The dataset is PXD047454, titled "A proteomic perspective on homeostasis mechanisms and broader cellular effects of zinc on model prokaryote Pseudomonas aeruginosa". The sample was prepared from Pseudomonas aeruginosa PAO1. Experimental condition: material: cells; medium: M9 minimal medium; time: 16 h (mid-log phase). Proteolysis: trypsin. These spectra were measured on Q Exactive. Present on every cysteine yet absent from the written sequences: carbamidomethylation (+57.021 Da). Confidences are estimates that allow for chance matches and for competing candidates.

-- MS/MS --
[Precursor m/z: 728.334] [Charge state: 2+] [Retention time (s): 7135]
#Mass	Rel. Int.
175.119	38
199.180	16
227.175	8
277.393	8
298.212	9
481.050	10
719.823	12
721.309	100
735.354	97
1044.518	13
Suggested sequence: DYAKENGLSDESK
Confidence in the match: 0.60
Measured neutral mass: 1454.653 Da
Fragment assignments:
719.82 parent-NH3++
721.31 b6+
735.35 y7+